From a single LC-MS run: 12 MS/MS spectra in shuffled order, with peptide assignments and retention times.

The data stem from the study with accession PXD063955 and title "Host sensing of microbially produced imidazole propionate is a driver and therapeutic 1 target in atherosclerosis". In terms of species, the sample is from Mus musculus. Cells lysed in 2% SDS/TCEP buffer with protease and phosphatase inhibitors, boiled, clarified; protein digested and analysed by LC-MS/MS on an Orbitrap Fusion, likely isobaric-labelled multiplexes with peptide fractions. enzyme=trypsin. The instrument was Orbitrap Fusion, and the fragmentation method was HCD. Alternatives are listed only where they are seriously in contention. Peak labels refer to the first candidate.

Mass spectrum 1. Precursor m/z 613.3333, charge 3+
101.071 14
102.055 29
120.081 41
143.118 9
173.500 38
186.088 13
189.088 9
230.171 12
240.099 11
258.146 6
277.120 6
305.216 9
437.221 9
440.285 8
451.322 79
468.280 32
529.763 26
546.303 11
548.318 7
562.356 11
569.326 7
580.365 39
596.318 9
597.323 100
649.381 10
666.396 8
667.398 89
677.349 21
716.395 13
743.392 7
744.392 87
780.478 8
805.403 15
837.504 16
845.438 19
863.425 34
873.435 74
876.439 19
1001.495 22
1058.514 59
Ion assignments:
immonium Q: 101.071
immonium E: 102.055
immonium F: 120.081
internal QG: 186.088
internal GLS: 258.146
internal EF: 277.120
cleaved tag: 305.216
a1+: 440.285
y1+: 451.322
b1+: 468.280
y2-H2O+: 562.356
a2+: 569.326
y2+: 580.365
b2+: 597.323
y3-H2O+: 649.381
y3+: 667.398
y9-NH3++: 677.349
a3+: 716.395
b3+: 744.392
y4+: 780.478
y5+: 837.504
a4+: 845.438
b4+: 873.435
b5+: 1001.495
b6+: 1058.514
Candidate peptides:
1. (tmtpro)-YEFEQGLSEK(tmtpro) | 99%
Eluted at 128.6 min

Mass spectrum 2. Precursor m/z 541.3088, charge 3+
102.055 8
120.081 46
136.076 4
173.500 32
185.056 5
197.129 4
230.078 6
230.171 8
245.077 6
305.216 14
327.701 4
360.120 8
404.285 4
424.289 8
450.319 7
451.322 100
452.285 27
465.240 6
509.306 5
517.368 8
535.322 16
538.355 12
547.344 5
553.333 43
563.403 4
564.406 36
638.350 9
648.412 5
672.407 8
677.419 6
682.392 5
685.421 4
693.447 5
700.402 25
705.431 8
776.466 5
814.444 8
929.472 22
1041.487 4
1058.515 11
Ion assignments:
immonium E: 102.055
immonium F: 120.081
internal ND: 230.078
internal DE: 245.077
cleaved tag: 305.216
a1+: 424.289
y1+: 451.322
b1+: 452.285
b2-H2O+: 535.322
b2+: 553.333
y2+: 564.406
a3+: 672.407
b3-H2O+: 682.392
y3+: 693.447
b3+: 700.402
b4+: 814.444
b5+: 929.472
b6-NH3+: 1041.487
b6+: 1058.515
Candidate peptides:
1. (tmtpro)-FTFNDEIK(tmtpro) | 99%
Eluted at 163.0 min

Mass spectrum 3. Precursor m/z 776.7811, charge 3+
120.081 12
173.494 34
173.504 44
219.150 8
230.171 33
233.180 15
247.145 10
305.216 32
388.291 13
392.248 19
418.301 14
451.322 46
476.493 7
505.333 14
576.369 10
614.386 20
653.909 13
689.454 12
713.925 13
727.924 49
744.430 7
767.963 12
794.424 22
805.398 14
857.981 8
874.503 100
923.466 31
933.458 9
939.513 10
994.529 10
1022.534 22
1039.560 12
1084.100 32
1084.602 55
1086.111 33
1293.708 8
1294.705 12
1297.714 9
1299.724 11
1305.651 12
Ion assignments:
cleaved tag: 305.216
b1+: 392.248
y1+: 451.322
b2+: 505.333
y2+: 614.386
y5++: 653.909
b8++: 727.924
y7++: 767.963
b5+: 794.424
b10++: 857.981
y4+: 874.503
b6+: 923.466
b11++: 939.513
b7+: 1022.534
Candidate peptides:
1. (tmtpro)-SISSDEVK(tmtpro)PYYK(tmtpro) | 99%
Eluted at 101.5 min

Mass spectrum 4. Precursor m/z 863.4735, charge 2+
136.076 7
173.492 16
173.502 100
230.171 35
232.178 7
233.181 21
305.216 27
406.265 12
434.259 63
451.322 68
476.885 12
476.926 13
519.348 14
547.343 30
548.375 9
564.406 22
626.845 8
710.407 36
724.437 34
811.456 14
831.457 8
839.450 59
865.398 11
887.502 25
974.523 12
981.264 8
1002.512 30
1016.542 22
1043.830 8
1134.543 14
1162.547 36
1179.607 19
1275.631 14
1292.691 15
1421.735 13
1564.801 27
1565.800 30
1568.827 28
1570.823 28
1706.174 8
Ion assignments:
immonium Y: 136.076
cleaved tag: 305.216
a1+: 406.265
b1+: 434.259
y1+: 451.322
a2+: 519.348
b2+: 547.343
y2+: 564.406
b3+: 710.407
y3+: 724.437
a4+: 811.456
b4+: 839.450
y4+: 887.502
a5+: 974.523
b5+: 1002.512
y5+: 1016.542
b6+: 1162.547
y6+: 1179.607
b7+: 1275.631
y7+: 1292.691
Candidate peptides:
1. (tmtpro)-ELYEYC(cam)IK(tmtpro) | 99%
Eluted at 141.3 min

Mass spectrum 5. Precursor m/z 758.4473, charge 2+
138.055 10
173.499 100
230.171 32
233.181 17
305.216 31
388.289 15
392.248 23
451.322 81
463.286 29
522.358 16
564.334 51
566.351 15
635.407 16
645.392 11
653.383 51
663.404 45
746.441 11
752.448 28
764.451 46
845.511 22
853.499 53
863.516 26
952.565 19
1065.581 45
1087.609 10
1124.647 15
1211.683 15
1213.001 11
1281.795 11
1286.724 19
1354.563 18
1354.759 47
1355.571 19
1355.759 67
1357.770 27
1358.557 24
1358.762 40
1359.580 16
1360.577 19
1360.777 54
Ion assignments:
cleaved tag: 305.216
b1+: 392.248
y1+: 451.322
b2+: 463.286
b3+: 564.334
y2+: 566.351
a4+: 635.407
b4-H2O+: 645.392
y3+: 653.383
b4+: 663.404
b5-H2O+: 746.441
y4+: 752.448
b5+: 764.451
b6-H2O+: 845.511
y5+: 853.499
b6+: 863.516
y6+: 952.565
b8+: 1065.581
y8+: 1124.647
Candidate peptides:
1. (tmtpro)-SATVTVSDK(tmtpro) | 99%
Eluted at 57.4 min

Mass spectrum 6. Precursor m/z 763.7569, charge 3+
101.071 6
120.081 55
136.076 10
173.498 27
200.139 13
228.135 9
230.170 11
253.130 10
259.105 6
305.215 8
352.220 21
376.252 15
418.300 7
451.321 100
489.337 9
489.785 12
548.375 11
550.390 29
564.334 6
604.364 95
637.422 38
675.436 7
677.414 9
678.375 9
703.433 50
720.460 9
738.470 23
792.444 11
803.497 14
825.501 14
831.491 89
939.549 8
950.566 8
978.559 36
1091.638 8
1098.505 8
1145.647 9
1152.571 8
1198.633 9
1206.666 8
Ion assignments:
immonium Q: 101.071
immonium F: 120.081
internal VQ-CO: 200.139
internal VQ: 228.135
internal SGN: 259.105
cleaved tag: 305.215
b1+: 376.252
y1+: 451.321
b2+: 489.337
y7-H2O++: 489.785
y2+: 550.390
b3+: 604.364
y3+: 637.422
a4+: 675.436
b4+: 703.433
y4-H2O+: 720.460
y4+: 738.470
a5+: 803.497
y5+: 825.501
b5+: 831.491
y6+: 939.549
a6+: 950.566
b6+: 978.559
b7+: 1091.638
y9+: 1198.633
b8+: 1206.666
Candidate peptides:
1. (tmtpro)-ALDVQFLDSGNSTSVK(tmtpro) | 99%
Eluted at 207.8 min

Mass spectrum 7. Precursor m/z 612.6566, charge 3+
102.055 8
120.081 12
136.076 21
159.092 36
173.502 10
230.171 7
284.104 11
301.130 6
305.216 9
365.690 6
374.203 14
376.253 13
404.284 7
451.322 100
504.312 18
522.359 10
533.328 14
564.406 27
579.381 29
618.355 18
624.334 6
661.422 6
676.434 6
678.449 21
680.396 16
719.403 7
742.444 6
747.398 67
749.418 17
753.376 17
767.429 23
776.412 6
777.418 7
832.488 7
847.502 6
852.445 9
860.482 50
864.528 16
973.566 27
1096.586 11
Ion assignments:
immonium E: 102.055
immonium F: 120.081
cleaved tag: 305.216
y1+: 451.322
y2+: 564.406
b3+: 624.334
b4+: 753.376
b5+: 852.445
Candidate peptides:
1. (tmtpro)-DGFEVMEC(cam)IK(tmtpro) | 99%
Likely interfering peptide: (tmtpro)-AQNELIWNIK(tmtpro) (3+), giving b2+ 504.312, b3+ 618.355, y3+ 678.449, b4+ 747.398, b5+ 860.482, y4+ 864.528, b6+ 973.566
Eluted at 191.9 min

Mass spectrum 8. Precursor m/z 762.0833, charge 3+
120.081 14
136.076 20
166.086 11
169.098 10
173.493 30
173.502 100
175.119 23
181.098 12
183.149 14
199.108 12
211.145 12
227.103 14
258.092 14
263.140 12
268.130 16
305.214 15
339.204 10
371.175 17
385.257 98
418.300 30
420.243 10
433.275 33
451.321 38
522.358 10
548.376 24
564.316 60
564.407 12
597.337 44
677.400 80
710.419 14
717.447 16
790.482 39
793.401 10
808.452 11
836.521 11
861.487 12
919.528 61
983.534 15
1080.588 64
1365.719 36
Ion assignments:
y1+: 175.119
internal PT-H2O: 181.098
internal LP-CO: 183.149
internal PT: 199.108
internal LP: 211.145
internal EP: 227.103
internal PC(cam): 258.092
cleaved tag: 305.214
internal PC(cam)L: 371.175
y3+: 385.257
b1+: 433.275
b2+: 564.316
y5+: 597.337
b3+: 677.400
y6+: 710.419
b4+: 790.482
b5+: 919.528
y8+: 983.534
y9+: 1080.588
y12+: 1365.719
Candidate peptides:
1. (tmtpro)-QMIIEPTSPC(cam)LLPDPLR | 99%
Eluted at 277.5 min

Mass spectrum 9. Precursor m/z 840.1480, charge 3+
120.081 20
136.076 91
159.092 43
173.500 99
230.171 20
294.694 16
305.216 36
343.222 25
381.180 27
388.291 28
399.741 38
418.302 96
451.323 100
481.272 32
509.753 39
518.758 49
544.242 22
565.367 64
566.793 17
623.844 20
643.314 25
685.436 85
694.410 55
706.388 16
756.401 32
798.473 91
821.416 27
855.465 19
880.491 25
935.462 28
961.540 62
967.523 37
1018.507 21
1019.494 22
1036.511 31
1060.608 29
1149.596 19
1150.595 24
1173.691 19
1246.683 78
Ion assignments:
immonium F: 120.081
immonium Y: 136.076
y2++: 294.694
cleaved tag: 305.216
y3++: 343.222
internal PPGE: 381.180
b1+: 418.302
y1+: 451.323
internal PPGEY: 544.242
y8++: 623.844
internal PPGEYV: 643.314
y3+: 685.436
b5+: 798.473
b6+: 961.540
b7+: 1060.608
b8+: 1173.691
y8+: 1246.683
Candidate peptides:
1. (tmtpro)-LPPGEYVLVPSTFEPHK(tmtpro) | 95%
Likely interfering peptide: (tmtpro)-WNTDNTLGTEISWENK(tmtpro) (3+), giving y2+ 565.367, y3+ 694.410, b3+ 706.388, b4+ 821.416, y4+ 880.491, b5+ 935.462, y5+ 967.523, b6+ 1036.511, b7+ 1149.596
Eluted at 223.1 min

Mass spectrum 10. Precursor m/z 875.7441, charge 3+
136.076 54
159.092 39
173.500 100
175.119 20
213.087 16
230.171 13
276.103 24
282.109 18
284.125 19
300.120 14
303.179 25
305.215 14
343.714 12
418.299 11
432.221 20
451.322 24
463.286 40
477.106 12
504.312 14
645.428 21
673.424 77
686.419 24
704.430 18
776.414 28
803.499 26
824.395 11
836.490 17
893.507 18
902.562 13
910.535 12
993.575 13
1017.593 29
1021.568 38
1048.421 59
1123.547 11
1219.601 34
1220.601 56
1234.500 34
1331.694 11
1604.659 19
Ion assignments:
immonium Y: 136.076
immonium W: 159.092
y1+: 175.119
y2+: 303.179
cleaved tag: 305.215
y3+: 432.221
b2+: 463.286
a4+: 645.428
b4+: 673.424
b5+: 836.490
b6+: 893.507
a7+: 993.575
b7+: 1021.568
y9+: 1048.421
y10+: 1234.500
y13+: 1604.659
Candidate peptides:
1. (tmtpro)-GTPLYGQPSWWGDAEEDEQR | 99%
Eluted at 201.2 min

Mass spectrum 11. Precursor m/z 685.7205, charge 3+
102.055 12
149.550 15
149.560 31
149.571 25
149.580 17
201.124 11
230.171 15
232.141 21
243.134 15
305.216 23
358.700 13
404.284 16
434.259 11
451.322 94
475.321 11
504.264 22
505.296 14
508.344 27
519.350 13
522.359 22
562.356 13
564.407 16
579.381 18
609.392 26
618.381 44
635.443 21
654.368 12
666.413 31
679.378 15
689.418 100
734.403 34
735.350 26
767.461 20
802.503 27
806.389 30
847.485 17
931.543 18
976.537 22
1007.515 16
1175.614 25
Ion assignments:
immonium E: 102.055
internal LE: 243.134
cleaved tag: 305.216
b1+: 434.259
y1+: 451.322
b2+: 505.296
y2-NH3+: 562.356
y2+: 579.381
b3+: 618.381
y3+: 666.413
b4+: 689.418
y4+: 767.461
b5+: 802.503
b6+: 931.543
b8+: 1175.614
Candidate peptides:
1. (tmtpro)-EALALEEDLTSQK(tmtpro) | 99%
Eluted at 195.9 min

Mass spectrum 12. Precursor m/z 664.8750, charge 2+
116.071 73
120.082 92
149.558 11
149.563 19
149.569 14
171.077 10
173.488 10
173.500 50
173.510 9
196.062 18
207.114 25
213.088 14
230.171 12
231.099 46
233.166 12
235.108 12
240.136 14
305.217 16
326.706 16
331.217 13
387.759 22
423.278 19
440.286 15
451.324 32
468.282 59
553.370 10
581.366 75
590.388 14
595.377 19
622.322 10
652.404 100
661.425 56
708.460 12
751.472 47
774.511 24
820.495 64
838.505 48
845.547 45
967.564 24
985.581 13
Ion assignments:
y1+: 116.071
immonium F: 120.082
internal SF-CO: 207.114
y2-H2O+: 213.088
y2+: 231.099
internal SF: 235.108
cleaved tag: 305.217
a1+: 440.286
b1+: 468.282
a2+: 553.370
b2+: 581.366
b3+: 652.404
b4+: 751.472
b5-H2O+: 820.495
b5+: 838.505
b6-H2O+: 967.564
b6+: 985.581
Candidate peptides:
1. (tmtpro)-YIAVSFIDP | 99%
Likely interfering peptide: (tmtpro)-TALALAIAQELGSK(tmtpro) (3+), giving y1+ 451.324, b3+ 590.388, y3+ 595.377, b4+ 661.425, y4+ 708.460, b5+ 774.511, b6+ 845.547
Eluted at 296.2 min